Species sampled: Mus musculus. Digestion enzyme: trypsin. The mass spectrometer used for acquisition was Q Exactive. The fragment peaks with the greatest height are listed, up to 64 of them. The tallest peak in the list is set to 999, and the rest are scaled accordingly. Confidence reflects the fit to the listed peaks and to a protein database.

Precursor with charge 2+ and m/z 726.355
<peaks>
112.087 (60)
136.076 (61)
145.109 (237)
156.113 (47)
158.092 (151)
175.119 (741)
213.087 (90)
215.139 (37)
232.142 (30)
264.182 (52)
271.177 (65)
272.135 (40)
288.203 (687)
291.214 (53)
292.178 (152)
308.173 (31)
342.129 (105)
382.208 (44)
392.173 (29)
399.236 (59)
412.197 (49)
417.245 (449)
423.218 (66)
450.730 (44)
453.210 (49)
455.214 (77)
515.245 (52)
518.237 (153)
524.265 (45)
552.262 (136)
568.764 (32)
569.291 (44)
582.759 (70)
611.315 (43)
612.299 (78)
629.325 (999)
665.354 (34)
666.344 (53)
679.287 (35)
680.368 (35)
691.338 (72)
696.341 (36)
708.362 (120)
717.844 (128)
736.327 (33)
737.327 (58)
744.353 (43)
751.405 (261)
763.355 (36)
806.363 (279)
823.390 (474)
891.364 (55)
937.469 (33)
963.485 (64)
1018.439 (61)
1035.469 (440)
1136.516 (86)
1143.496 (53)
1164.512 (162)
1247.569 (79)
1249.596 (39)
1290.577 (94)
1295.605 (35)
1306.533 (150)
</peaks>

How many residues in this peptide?
Residue count: 10.

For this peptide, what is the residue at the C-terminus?
Arginine (R)

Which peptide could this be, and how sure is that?
(+144.10)-FMERDPDELR (0.99)

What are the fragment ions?
112.09  immonium R-NH3
145.11  cleaved tag
158.09  y1-NH3
175.12  y1
213.09  int DP
264.18  a1
271.18  y2-NH3
272.14  int RD
288.20  y2
292.18  b1
342.13  int PDE
399.24  y3-H2O
412.20  b5 2+
417.25  y3
423.22  b2
450.73  y7 2+
455.21  int PDEL
518.24  b7 2+
524.27  a3
552.26  b3
582.76  b8 2+
611.32  y5-H2O
612.30  y5-NH3
629.33  y5
680.37  a4
691.34  b4-NH3
708.36  b4
717.84  precursor-NH3 2+
744.35  y6
806.36  b5-NH3
823.39  b5
1018.44  b7-NH3
1035.47  b7
1136.52  a8
1164.51  b8

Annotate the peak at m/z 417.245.
m/z 417.245 represents y3, namely the last 3 residues (ELR), charge 1+.

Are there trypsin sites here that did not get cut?
Yes, 1; the enzyme did not cut after R4.